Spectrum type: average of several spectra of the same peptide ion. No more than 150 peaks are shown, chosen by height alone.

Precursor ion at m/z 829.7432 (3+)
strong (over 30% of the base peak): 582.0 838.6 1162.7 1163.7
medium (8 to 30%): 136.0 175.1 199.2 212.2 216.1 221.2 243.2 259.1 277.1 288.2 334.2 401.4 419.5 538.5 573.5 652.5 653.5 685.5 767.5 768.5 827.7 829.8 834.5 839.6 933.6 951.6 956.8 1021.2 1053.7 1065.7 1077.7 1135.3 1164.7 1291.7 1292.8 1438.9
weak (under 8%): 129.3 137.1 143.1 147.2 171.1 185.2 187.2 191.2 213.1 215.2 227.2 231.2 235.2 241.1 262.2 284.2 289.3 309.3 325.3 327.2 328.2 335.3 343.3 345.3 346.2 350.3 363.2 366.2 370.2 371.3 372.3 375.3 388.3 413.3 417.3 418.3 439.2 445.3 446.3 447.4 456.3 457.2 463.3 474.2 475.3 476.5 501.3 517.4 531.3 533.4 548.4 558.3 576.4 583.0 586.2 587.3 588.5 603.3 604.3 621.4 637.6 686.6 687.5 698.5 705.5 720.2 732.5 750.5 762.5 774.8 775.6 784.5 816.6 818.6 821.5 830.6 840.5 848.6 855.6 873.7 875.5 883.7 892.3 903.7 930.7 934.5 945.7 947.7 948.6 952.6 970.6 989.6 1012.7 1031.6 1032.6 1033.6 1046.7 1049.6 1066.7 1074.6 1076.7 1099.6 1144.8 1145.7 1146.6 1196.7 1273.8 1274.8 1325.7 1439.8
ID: YGILEEESQFEPNIADNHLIR
ID confidence: high
PTMs: none | Explained intensity: 43%
Annotated peaks: y1 (175.1); b2 (221.2); y2 (288.2); b3 (334.2); y3 (401.4); b4 (447.4); y4 (538.5); b5-H2O (558.3); b5 (576.4); y10(2+) (582.0); y5 (652.5); y5 iso1 (653.5); b6 (705.5); y6 (767.5); y6 iso1 (768.5); y7-NH3 (821.5); y14(2+) (827.7); b7 (834.5); y7 (838.6); y7 iso1 (839.6); y8-H2O (933.6); y8-H2O iso1 (934.5); y8 (951.6); y8 iso1 (952.6); y16(2+) (956.8); y17(2+) (1021.2); b9 (1049.6); y9 (1065.7); y9 iso1 (1066.7); y18(2+) (1077.7); y10 or y20(2+) (1162.7); b10 (1196.7); y11 (1291.7); y11 iso1 (1292.8); b11 (1325.7); y12 (1438.9); y12 iso1 (1439.8)

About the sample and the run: Species: Zea mays. These are HCD spectra. Low-resolution MS/MS; allow 0.5 m/z on fragment masses.